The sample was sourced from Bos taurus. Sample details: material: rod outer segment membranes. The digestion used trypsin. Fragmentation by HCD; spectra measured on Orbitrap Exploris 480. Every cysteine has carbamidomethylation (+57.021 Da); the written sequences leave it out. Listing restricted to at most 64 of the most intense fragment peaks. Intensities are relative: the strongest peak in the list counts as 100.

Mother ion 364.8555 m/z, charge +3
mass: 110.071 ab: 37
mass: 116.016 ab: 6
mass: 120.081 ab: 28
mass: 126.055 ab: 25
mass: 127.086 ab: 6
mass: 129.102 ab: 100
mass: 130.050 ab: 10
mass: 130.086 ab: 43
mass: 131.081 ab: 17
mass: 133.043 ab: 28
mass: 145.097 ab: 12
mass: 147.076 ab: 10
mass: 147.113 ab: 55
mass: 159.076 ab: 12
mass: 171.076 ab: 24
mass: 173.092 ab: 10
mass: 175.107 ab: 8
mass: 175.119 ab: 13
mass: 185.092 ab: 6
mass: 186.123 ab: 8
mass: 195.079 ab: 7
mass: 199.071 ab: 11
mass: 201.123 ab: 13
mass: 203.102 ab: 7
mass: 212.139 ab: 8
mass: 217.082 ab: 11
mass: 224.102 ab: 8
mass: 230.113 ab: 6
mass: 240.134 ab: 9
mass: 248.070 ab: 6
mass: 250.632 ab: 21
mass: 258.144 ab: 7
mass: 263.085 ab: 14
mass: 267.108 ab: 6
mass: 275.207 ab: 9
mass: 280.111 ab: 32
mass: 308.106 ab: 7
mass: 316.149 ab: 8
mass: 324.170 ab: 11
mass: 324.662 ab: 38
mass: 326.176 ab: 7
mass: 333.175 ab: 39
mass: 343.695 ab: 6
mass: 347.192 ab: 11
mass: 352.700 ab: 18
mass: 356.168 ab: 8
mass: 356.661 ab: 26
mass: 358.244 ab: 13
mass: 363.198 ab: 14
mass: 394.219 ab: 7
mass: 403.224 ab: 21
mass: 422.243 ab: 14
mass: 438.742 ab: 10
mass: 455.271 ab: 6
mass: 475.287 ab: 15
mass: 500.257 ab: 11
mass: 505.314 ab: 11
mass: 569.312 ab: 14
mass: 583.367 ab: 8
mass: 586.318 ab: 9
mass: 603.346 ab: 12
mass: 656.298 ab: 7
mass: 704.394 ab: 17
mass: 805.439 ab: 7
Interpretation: ESATTQKAEK
How sure: confident, 99%
Competing matches: none in contention
Modified residues: none
Molecular formula: C44H77N13O19
Calculated mass: 1091.5459 Da
Error: -1.1 ppm
Bond coverage: 7 of 9
Peptide ends: one end was not made by the enzyme
Residues the ladder does not order: E1-S2, A8-E9
Peak annotations:
  129.10 y1-H2O
  147.11 y1
  130.09 y1-NH3
  403.22 y7^2
  352.70 y6^2
  704.39 y6
  475.29 y4
  603.35 y5
  199.07 b2-H2O
  217.08 b2
  347.19 y3
  438.74 y8^2
  586.32 y5-NH3
  805.44 y7
  394.22 y7-H2O^2
  258.14 y2-H2O
  343.70 y6-H2O^2